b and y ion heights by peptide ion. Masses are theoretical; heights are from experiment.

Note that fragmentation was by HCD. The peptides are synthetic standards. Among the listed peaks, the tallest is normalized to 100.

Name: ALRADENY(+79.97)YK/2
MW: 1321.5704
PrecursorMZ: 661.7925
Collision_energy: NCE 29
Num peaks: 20
147.113 69 y1+
185.128 9 b2+
310.176 72 y2+
341.230 26 b3+
385.693 4 b7++
412.267 9 b4+
507.208 80 b8++
527.294 65 b5+
553.206 22 y3+
569.732 17 y8++
626.274 9 y9++
656.336 38 b6+
667.249 24 y4+
770.379 77 b7+
796.291 20 y5+
911.318 11 y6+
982.355 22 y7+
1013.409 100 b8+
1138.456 2 y8+
1176.472 50 b9+

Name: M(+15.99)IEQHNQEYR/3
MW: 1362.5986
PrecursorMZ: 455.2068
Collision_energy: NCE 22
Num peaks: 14
261.127 15 b2+
298.145 5 y4++
338.182 18 y2+
355.167 5 y5++
390.169 7 b3+
423.696 16 y6++
449.198 11 b7++
467.225 13 y3+
487.726 15 y7++
552.247 100 y8++
595.283 15 y4+
608.789 46 y9++
709.326 18 y5+
846.385 5 y6+

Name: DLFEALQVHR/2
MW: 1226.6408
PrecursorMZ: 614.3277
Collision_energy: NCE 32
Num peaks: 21
175.119 25 y1+
229.118 56 b2+
312.178 27 y2+
326.698 2 y5++
362.217 9 y6++
376.187 20 b3+
411.246 24 y3+
426.738 8 y7++
500.272 37 y8++
505.229 12 b4+
539.305 48 y4+
556.814 4 y9++
576.266 13 b5+
652.389 55 y5+
689.350 4 b6+
723.426 100 y6+
817.409 2 b7+
852.469 88 y7+
916.477 1 b8+
999.537 54 y8+
1053.536 1 b9+

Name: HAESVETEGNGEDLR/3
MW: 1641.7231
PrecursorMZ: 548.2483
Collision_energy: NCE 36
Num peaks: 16
175.119 25 y1+
209.103 39 b2+
288.203 100 y2+
338.146 18 b3+
377.672 2 b7++
403.230 22 y3+
425.178 31 b4+
524.246 35 b5+
532.273 7 y4+
589.294 37 y5+
653.289 40 b6+
703.337 18 y6+
754.337 10 b7+
760.358 71 y7+
889.401 14 y8+
990.449 11 y9+

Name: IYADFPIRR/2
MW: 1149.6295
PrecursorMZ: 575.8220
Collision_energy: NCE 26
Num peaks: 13
175.119 11 y1+
277.155 10 b2+
344.716 100 y5++
348.192 3 b3+
402.230 3 y6++
437.748 5 y7++
463.219 6 b4+
519.280 9 y8++
541.357 8 y4+
688.425 9 y5+
803.452 3 y6+
874.489 6 y7+
976.525 10 b8+

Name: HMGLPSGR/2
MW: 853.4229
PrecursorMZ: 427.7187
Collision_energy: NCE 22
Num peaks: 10
175.119 1 y1+
269.107 58 b2+
326.128 4 b3+
359.189 2 y7++
416.225 26 y4+
439.212 15 b4+
529.309 4 y5+
586.331 100 y6+
680.318 2 b7+
717.371 54 y7+

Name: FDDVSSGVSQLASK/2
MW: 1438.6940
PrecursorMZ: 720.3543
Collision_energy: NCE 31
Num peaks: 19
147.113 12 y1+
234.145 12 y2+
263.103 23 b2+
305.182 11 y3+
378.130 100 b3+
418.266 10 y4+
477.198 8 b4+
546.325 4 y5+
564.230 3 b5+
633.357 25 y6+
708.284 2 b7+
732.425 8 y7+
789.446 22 y8+
807.352 2 b8+
876.479 34 y9+
963.511 85 y10+
1062.579 10 y11+
1177.606 13 y12+
1292.633 5 y13+